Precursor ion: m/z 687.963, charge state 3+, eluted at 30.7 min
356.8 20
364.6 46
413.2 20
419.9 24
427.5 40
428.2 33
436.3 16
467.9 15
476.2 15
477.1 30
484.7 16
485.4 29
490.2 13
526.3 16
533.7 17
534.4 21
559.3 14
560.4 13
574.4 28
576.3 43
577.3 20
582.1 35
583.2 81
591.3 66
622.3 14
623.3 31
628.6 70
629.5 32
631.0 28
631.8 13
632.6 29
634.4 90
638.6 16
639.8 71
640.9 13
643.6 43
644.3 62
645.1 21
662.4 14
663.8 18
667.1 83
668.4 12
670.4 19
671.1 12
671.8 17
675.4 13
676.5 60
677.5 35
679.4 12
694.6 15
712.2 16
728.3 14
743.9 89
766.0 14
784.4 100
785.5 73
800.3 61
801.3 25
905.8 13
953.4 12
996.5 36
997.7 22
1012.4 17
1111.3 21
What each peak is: 413.2 [y3], 728.3 [y6], 477.1 [y8^2], 533.7 [y9^2], 591.3 [y10^2], 639.8 [y11^2], 436.3 [b1], 583.2 [b2], 670.4 [b3], 784.4 [b4], 996.5 [b6], 997.7 [b6 13C]
Likeliest peptide: [TMTpro]-MFSNPDNGS[Phospho]PAM[Oxidation]THR
Assignment confidence: 95%
Theoretical neutral mass: 2060.8770 Da
Intensity explained: 24%
Source protein: Electrogenic sodium bicarbonate cotransporter 1 (Slc4a4, O88343)
Neutral mass: 2060.867 Da
Stretches of unproven order: G8-S9, P10-M12, T13-R15

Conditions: The biological source of the sample is Mus musculus. The sample: strain: Collaborative Cross strains (mixed in multiplex); material: kidney; treatment: fasted 6 hours; extract: Fe-NTA phosphopeptide enrichment; multiplexed samples: male and female mice of 58 Collaborative Cross strains plus pooled reference. The peptides come from proteins digested with trypsin. Fragmentation was done with CID. Fragment m/z values are accurate only to about 0.5.